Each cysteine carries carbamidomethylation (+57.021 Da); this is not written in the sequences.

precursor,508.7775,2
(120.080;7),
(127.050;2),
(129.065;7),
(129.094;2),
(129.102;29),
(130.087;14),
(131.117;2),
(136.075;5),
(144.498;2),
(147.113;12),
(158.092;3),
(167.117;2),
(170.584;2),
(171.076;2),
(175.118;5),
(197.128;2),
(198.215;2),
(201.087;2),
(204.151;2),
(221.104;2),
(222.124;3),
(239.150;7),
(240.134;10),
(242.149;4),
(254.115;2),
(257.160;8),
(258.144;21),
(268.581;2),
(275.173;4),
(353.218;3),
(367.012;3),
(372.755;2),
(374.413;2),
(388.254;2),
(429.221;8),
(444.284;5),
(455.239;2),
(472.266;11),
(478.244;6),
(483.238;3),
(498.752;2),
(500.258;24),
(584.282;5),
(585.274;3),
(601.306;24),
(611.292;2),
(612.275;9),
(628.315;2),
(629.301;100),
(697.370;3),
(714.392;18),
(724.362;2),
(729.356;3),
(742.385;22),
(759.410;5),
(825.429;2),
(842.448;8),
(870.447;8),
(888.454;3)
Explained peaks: y1+ +K = 147.113, y2+ +Q = 275.173, y3+ +I = 388.254, b4+ = 429.221, b5+ +A = 500.258, b6+ +E = 629.301, b7+ +I = 742.385, b8+ +Q = 870.447, y1-H2O+ = 129.102, y1-NH3+ = 130.087, y2-H2O+ = 257.160, y2-NH3+ = 258.144, b6-H2O+ = 611.292, b6-NH3+ = 612.275, a5+ = 472.266, a6+ = 601.306, a7+ = 714.392, a8+ = 842.448, int(AE) = 201.087, int(IQ) = 242.149
Candidates: {"RTGNAEIQK": 0.99}
Molecular formula: C41H73N15O15 | Precursor error: -0.6 ppm | Share of listed intensity explained: 72% | Protein match: Plakophilin-1 (PKP1, Q13835) | Species: Homo sapiens | Observed mass: 1015.540 Da | Residues whose order the peaks leave open: R1-N4

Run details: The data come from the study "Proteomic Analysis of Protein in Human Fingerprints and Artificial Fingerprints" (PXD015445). This sample is of Homo sapiens origin. The sample was digested using trypsin. MS/MS on Q Exactive, fragmentation by HCD.